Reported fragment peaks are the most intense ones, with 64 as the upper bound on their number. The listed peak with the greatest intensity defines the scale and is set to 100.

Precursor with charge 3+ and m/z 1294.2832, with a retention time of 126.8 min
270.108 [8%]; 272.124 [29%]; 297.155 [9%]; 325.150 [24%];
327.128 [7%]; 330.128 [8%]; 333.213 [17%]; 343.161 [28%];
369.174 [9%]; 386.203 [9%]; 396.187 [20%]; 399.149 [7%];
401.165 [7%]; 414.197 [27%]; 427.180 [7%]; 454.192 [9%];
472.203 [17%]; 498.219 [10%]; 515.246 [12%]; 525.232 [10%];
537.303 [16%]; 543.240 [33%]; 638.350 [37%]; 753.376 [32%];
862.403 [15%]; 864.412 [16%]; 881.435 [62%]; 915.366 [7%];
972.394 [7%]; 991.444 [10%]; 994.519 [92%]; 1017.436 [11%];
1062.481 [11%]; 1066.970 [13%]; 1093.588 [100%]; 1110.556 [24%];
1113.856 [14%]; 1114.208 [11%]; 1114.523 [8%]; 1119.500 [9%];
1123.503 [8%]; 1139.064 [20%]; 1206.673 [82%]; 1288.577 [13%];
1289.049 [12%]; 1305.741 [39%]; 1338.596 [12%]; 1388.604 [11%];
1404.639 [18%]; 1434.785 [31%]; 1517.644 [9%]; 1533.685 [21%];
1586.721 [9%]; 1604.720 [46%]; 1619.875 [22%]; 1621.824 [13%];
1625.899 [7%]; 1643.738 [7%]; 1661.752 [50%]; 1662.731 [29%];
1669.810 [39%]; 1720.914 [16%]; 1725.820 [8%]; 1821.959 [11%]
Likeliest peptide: EAAAAEPPREN(-nh3)GLDEAGPGDETTGQEVIVIQDTGFSVK
Est. probability: 70%
Competing matches: other 30%
Fragment ions:
270.108 [8%] (int. PGD); 272.124 [29%] (b3); 297.155 [9%] (unassigned); 325.150 [24%] (b4-H2O);
327.128 [7%] (int. GPGD); 330.128 [8%] (unassigned); 333.213 [17%] (y3); 343.161 [28%] (b4);
369.174 [9%] (int. AAEP); 386.203 [9%] (a5); 396.187 [20%] (b5-H2O); 399.149 [7%] (int. PGDE);
401.165 [7%] (unassigned); 414.197 [27%] (b5); 427.180 [7%] (unassigned); 454.192 [9%] (unassigned);
472.203 [17%] (unassigned); 498.219 [10%] (unassigned); 515.246 [12%] (a6); 525.232 [10%] (b6-H2O);
537.303 [16%] (y5); 543.240 [33%] (b6); 638.350 [37%] (y6); 753.376 [32%] (y7);
862.403 [15%] (unassigned); 864.412 [16%] (y8-NH3); 881.435 [62%] (y8); 915.366 [7%] (unassigned);
972.394 [7%] (unassigned); 991.444 [10%] (unassigned); 994.519 [92%] (y9); 1017.436 [11%] (unassigned);
1062.481 [11%] (unassigned); 1066.970 [13%] (unassigned); 1093.588 [100%] (y10); 1110.556 [24%] (y21(2+));
1113.856 [14%] (unassigned); 1114.208 [11%] (unassigned); 1114.523 [8%] (unassigned); 1119.500 [9%] (b11);
1123.503 [8%] (unassigned); 1139.064 [20%] (y22(2+)); 1206.673 [82%] (y11); 1288.577 [13%] (unassigned);
1289.049 [12%] (unassigned); 1305.741 [39%] (y12); 1338.596 [12%] (unassigned); 1388.604 [11%] (unassigned);
1404.639 [18%] (b14); 1434.785 [31%] (y13); 1517.644 [9%] (unassigned); 1533.685 [21%] (b15);
1586.721 [9%] (b16-H2O); 1604.720 [46%] (b16); 1619.875 [22%] (y15); 1621.824 [13%] (unassigned);
1625.899 [7%] (unassigned); 1643.738 [7%] (b17-H2O); 1661.752 [50%] (b17); 1662.731 [29%] (unassigned);
1669.810 [39%] (y32(2+)); 1720.914 [16%] (y16); 1725.820 [8%] (y33-NH3(2+)); 1821.959 [11%] (y17)

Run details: Species listed for the study: Homo sapiens and Mus musculus. The proteins had been digested by trypsin. Data were collected on Q Exactive.